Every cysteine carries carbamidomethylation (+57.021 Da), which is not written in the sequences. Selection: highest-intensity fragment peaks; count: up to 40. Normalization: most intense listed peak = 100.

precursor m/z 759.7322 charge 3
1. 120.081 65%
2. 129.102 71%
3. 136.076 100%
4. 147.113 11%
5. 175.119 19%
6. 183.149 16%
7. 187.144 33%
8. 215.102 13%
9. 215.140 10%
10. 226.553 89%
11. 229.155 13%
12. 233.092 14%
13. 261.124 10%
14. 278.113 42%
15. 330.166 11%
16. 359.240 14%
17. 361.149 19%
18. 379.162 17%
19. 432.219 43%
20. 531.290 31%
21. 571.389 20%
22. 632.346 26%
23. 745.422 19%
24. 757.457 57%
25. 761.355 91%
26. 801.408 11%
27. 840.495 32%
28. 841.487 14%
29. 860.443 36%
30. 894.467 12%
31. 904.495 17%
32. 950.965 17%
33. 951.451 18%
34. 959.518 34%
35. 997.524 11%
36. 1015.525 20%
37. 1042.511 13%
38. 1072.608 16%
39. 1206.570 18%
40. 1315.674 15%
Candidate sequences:
1. VDTEKLDTLMNLM[+15.9949]GELVIAR (90%)
Theoretical neutral mass: 2276.1756 Da | Precursor mass error: -0.4 ppm | Bond coverage: 8 of 19 | Protein match: Chemotaxis protein CheA (Ferpe_0477, H9UAS3) | Protein positions: 305-324 | Taxon: Fervidobacterium pennivorans | Precursor neutral mass: 2276.175 Da | Order taken from the database: V1-D2, T3-D7, T8-L9, M10-L12, G14-E15, L16-V17, I18-A19
Explained peaks: 175.119 is y1, 215.102 is b2, 359.240 is y3, 571.389 is y5, 757.457 is y7, 801.408 is b7, 840.495 is y8-CH4SO, 904.495 is y8, 950.965 is b17-H2O 2+, 951.451 is b17-NH3 2+, 997.524 is b9-H2O, 1015.525 is b9

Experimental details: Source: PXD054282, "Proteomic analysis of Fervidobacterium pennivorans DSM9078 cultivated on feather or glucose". Species: Fervidobacterium pennivorans DSM 9078. Experimental condition: strain: DSM 9078; genome: CP003260. Proteins were digested with trypsin. The spectra were recorded on Orbitrap Exploris 480.